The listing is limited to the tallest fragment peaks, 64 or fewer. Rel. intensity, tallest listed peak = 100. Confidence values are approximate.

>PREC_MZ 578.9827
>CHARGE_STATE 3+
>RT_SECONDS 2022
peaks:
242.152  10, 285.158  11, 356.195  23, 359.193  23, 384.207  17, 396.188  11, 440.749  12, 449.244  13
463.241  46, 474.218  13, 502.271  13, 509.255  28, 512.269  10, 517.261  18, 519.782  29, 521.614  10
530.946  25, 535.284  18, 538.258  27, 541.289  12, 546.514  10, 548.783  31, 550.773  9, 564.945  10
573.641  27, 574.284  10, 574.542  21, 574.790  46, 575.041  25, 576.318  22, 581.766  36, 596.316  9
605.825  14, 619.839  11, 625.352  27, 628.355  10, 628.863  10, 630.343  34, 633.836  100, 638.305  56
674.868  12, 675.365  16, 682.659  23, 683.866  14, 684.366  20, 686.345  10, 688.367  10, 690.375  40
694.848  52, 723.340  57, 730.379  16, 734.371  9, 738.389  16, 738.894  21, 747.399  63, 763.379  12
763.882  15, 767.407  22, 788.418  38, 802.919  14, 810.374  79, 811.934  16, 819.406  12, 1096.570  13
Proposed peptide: LQNLGITDIHLGTPDK
Conf.: 99%
Mass error: -2.8 ppm; Share of listed intensity explained: 33%; Observed mass: 1733.926 Da; Residues the ladder does not order: G5-I6, T7-D8, G12-T13, P14-K16
Labelled peaks:
359.193 y3
517.261 y5
630.343 y6
767.407 y7
384.207 y7^2+
440.749 y8^2+
1096.570 y10
548.783 y10^2+
633.836 y12^2+
690.375 y13^2+
747.399 y14^2+
541.289 y15^3+
242.152 b2
356.195 b3
596.316 y11-H2O^2+
738.389 y14-H2O^2+
738.894 y14-NH3^2+
802.919 y15-NH3^2+
285.158 NLG internal

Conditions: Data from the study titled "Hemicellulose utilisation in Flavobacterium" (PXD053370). The specimen is from Flavobacterium sp. F52. The sample: strain: DSM2064 (UW101); material: whole cells; medium: minimal A medium with xyloglucan. Protease used: trypsin. Spectrometer: Orbitrap Fusion.